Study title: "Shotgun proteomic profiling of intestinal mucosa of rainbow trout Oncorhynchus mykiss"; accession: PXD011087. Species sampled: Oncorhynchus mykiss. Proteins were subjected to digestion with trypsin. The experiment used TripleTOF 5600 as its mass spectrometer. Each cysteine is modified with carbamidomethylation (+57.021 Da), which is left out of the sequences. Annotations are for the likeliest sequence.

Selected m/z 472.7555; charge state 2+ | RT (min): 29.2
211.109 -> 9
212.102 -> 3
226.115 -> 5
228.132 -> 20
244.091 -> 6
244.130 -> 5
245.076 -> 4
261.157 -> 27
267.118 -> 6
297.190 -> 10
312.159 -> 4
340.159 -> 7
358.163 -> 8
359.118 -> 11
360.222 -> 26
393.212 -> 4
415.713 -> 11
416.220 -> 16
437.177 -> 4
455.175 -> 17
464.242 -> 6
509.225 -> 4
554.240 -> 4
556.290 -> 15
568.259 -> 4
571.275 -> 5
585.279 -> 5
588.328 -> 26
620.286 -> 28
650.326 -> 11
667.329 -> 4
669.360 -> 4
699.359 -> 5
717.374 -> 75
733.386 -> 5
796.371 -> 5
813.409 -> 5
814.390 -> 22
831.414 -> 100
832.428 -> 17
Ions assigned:
mz,ion
261.16,y2
360.22,y3
588.33,y5
717.37,y6
831.41,y7
416.22,y7 2+
228.13,b2
585.28,b5
244.13,y2-NH3
699.36,y6-H2O
813.41,y7-H2O
814.39,y7-NH3
211.11,b2-NH3
455.18,b4-NH3
568.26,b5-NH3
667.33,b6-NH3
464.24,parent-NH3 2+
244.09,int. NE
245.08,int. ED
359.12,int. NED
Best match: LNEDLVNK (99%)
PTMs: none
Precursor mass error: -1.1 ppm
Cleavages seen: 5 of 7
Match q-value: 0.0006
Measured neutral mass: 943.496 Da
Residues whose order the peaks leave open: D4-L5, N7-K8